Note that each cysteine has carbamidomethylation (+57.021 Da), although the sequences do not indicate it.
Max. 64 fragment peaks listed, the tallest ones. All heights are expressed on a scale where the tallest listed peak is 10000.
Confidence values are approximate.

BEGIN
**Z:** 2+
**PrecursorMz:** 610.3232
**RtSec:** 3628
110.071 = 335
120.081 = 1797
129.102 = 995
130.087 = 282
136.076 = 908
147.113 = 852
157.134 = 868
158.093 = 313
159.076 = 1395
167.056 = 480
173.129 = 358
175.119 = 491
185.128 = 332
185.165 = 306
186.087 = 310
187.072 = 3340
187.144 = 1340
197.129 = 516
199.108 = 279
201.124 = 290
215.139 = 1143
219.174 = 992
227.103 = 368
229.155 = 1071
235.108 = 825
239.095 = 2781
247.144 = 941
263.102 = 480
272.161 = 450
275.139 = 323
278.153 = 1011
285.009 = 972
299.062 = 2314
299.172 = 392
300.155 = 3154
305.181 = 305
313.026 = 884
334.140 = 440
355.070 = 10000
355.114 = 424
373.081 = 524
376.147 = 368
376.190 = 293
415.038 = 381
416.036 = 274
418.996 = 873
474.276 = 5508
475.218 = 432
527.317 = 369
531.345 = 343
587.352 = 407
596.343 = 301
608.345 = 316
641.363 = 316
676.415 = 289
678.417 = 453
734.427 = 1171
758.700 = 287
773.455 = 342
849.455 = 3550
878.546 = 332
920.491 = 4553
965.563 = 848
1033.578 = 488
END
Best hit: N[Deamidated]ALADFLPVMK
Estimated confidence: almost certain, 99%
Chemical formula: C56H90N12O16S
Precursor error: +0.0 ppm
Protein's organism: Homo sapiens
Order taken from the database: N1-A2, F6-L7, P8-V9
Assigned peaks: 147.113 -> y1, 278.153 -> y2, 474.276 -> y4, 734.427 -> y6, 849.455 -> y7, 920.491 -> y8, 1033.578 -> y9, 187.072 -> b2, 300.155 -> b3, 129.102 -> y1-H2O, 130.087 -> y1-NH3, 159.076 -> a2, 272.161 -> a3, 157.134 -> internal-AL-CO, 185.128 -> internal-AL, 197.129 -> internal-PV, 235.108 -> internal-DF-CO, 263.102 -> internal-DF, 334.140 -> internal-ADF, 120.081 -> Imm-F

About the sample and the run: The sample was sourced from Homo sapiens. Cleavage enzyme: trypsin. Fragmented by HCD.